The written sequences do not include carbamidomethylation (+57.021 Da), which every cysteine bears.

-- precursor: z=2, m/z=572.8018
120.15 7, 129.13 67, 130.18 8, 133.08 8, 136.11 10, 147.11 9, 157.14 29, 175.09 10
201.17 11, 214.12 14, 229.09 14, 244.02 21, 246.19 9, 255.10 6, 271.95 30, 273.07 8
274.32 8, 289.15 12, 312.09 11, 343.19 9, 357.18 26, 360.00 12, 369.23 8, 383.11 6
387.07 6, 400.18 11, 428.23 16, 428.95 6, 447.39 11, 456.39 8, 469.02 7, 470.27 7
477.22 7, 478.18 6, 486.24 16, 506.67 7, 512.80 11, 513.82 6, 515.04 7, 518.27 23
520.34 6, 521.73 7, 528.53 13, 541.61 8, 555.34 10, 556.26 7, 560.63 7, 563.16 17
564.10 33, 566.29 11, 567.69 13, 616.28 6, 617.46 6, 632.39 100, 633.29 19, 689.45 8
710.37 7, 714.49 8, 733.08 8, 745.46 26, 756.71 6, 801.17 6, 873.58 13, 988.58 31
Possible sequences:
- [Carbamyl]-LDQINASNVK - 85%
- none of these - 15%
Mods: carbamylation on the N-terminus | Theoretical neutral mass: 1143.5884 Da | Precursor mass error: +0.6 ppm | Backbone bonds with an ion: 8 of 9 | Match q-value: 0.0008 | Residues the ladder does not order: S7-N8
Annotated peaks: 129.13 (a1); 147.11 (y1); 157.14 (b1); 244.02 (a2); 246.19 (y2); 271.95 (b2); 343.19 (y3-NH3); 383.11 (b3-NH3); 400.18 (b3); 447.39 (y4); 518.27 (y5); 564.10 (parent-H2O++); 632.39 (y6); 633.29 (y6 M+1); 745.46 (y7); 873.58 (y8); 988.58 (y9)

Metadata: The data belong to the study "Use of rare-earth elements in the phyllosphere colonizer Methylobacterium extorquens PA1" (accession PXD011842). Sampled organism(s): Methylorubrum extorquens PA1. Experimental condition: strain: PA1; material: bacterial cells; setting: in planta (Arabidopsis thaliana phyllosphere). Enzyme used for proteolysis: trypsin. Fragment spectra were generated by HCD and measured on Orbitrap Fusion. Fragment m/z values are accurate only to about 0.5.